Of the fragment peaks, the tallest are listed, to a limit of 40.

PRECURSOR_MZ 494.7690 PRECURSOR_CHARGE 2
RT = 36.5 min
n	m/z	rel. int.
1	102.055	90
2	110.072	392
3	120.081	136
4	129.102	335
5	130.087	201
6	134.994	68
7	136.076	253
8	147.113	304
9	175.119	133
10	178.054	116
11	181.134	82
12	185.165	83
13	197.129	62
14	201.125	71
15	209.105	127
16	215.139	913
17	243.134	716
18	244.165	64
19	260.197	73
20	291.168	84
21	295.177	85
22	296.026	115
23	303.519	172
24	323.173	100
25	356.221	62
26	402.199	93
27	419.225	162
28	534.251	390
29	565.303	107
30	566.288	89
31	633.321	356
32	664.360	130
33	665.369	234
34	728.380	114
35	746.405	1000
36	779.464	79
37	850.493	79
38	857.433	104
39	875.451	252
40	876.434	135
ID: LELVDQGSK (0.99)
Modifications: none
Chemical formula: C42H73N11O16
Share of listed intensity explained: 62%
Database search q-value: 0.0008
Precursor neutral mass: 987.523 Da
Peak annotations: 147.11 -> y1 | 291.17 -> y3 | 419.23 -> y4 | 534.25 -> y5 | 633.32 -> y6 | 746.41 -> y7 | 875.45 -> y8 | 243.13 -> b2 | 356.22 -> b3 | 129.10 -> y1-H2O | 130.09 -> y1-NH3 | 402.20 -> y4-NH3 | 857.43 -> y8-H2O | 215.14 -> a2 | 102.06 -> immonium E

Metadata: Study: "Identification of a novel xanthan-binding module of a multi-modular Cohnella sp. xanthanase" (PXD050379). The biological material was derived from Cohnella sp. Recorded for this sample: strain: 56 VKM B-36720; genome: JAZDQE000000000; material: culture supernatant (secretome); extract: in-gel tryptic digest. Digestion of the proteins employed trypsin. Fragment spectra were generated by HCD and measured on Q Exactive HF.